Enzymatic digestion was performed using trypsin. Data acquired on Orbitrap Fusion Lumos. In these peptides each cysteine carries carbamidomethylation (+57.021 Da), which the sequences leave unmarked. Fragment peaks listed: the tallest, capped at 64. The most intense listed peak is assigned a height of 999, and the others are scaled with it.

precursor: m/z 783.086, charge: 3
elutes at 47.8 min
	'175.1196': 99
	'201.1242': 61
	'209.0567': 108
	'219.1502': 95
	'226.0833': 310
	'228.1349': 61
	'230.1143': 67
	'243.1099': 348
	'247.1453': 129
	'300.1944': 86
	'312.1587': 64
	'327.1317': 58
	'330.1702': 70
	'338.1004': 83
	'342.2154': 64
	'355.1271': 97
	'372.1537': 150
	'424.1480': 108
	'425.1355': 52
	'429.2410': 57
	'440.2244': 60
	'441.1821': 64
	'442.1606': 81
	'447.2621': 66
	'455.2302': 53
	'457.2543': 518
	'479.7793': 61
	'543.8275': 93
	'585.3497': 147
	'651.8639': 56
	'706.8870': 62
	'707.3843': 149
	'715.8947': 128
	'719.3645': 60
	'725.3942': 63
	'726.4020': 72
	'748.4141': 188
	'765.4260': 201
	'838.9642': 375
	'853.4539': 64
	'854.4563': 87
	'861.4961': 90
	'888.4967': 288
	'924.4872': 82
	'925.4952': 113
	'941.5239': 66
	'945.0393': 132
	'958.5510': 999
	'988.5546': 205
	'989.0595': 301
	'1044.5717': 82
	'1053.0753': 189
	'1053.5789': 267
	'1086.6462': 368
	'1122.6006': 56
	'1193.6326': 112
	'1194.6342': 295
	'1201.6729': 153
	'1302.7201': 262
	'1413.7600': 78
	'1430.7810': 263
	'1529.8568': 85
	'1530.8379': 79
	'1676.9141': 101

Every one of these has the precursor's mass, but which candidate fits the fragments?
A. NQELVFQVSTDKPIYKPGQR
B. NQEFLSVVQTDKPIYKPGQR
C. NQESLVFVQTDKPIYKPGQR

Candidate C, NQESLVFVQTDKPIYKPGQR. Looking at matched b and y ions, we get 16 for A, 20 for B and 24 for C.

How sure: 0.99
Explained peaks:
958.5510 → y8
457.2543 → y4
838.9642 → y14++
1086.6462 → y9
243.1099 → b2
226.0833 → b2-NH3
989.0595 → y17++ 13C
888.4967 → y15++
1053.5789 → y18++ 13C
1430.7810 → y12
1302.7201 → y11
988.5546 → y17++
765.4260 → y13++
1053.0753 → y18++
748.4141 → y6
1201.6729 → y10
372.1537 → b3
707.3843 → y12-NH3++
585.3497 → y5
945.0393 → y16++
247.1453 → int. VF
715.8947 → y12++
1676.9141 → y14
175.1196 → y1
355.1271 → b3-NH3
219.1502 → int. VF-CO
543.8275 → y9++
861.4961 → y7
300.1944 → int. SLV
1529.8568 → y13
1044.5717 → y18-NH3++
442.1606 → b4-NH3
1413.7600 → y12-NH3
330.1702 → int. ESL
230.1143 → int. QT
447.2621 → int. SLVF
941.5239 → y8-NH3
312.1587 → int. ESL-H2O
706.8870 → y12-H2O++
479.7793 → y8++
201.1242 → int. SL
228.1349 → int. VQ
440.2244 → y4-NH3
651.8639 → y11++